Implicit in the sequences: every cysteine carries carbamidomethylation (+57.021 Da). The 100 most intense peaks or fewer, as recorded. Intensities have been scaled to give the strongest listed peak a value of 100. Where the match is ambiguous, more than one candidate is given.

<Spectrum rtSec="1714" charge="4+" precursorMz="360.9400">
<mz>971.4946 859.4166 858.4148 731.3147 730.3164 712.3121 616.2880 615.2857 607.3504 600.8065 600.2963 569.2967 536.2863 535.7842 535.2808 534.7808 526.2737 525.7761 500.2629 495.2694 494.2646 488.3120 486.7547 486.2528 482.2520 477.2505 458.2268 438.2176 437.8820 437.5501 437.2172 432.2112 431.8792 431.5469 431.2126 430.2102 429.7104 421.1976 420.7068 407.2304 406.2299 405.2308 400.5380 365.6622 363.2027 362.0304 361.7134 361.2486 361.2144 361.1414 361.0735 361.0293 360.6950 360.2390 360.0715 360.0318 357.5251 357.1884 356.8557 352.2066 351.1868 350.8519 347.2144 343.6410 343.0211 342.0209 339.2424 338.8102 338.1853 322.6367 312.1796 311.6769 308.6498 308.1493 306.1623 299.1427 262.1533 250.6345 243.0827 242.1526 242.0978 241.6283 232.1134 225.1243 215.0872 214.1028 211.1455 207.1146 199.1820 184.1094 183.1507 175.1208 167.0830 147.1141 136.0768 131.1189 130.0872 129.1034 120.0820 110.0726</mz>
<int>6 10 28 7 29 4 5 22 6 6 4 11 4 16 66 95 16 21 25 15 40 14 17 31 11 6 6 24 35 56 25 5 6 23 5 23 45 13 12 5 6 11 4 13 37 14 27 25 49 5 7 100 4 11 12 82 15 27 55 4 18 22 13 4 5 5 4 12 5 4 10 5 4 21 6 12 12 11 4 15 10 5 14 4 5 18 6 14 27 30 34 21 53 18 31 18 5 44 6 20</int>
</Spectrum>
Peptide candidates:
1. LQMPLKDDHTSR, 0.99
Modified residues: none
Molecular formula: C60H101N19O20S
Explained intensity: 46%
Cleavages seen: 10 of 11
Source protein: General transcription and DNA repair factor IIH helicase/translocase subunit XPB (ERCC3, P19447)
Residues: 63-74
Observed mass: 1439.731 Da
Residues whose order the peaks leave open: L1-Q2
Peak identities:
ion	m/z
Imm-H	110.0726
y_1	175.1208
int PL-CO	183.1507
int PL	211.1455
b_2-NH3	225.1243
y_4-H2O++	241.6283
b_2	242.1526
y_4++	250.6345
y_2	262.1533
y_5-H2O++	299.1427
y_5++	308.1493
y_5++ iso1	308.6498
int PLK	339.2424
b_6-H2O++	347.2144
y_9+++	356.8557
y_9+++ iso1	357.1884
y_9+++ iso2	357.5251
y_3	363.2027
y_6++	365.6622
y_10+++	400.5380
y_7-H2O++	420.7068
y_7-NH3++	421.1976
y_7++	429.7104
y_7++ iso1	430.2102
y_8-H2O++	477.2505
y_4-H2O	482.2520
y_8++	486.2528
y_8++ iso1	486.7547
y_4	500.2629
y_9-H2O++	525.7761
y_9-H2O++ iso1	526.2737
y_9++	534.7808
y_9++ iso1	535.2808
y_9++ iso2	535.7842
y_9++ iso3	536.2863
int PLKDD	569.2967
y_10++	600.2963
y_5	615.2857
y_5 iso1	616.2880
y_6-H2O	712.3121
y_6	730.3164
y_6 iso1	731.3147
y_7	858.4148
y_7 iso1	859.4166
y_8	971.4946

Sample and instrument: The biological material was derived from Homo sapiens. The proteins underwent trypsin digestion. MS/MS fragmentation: HCD.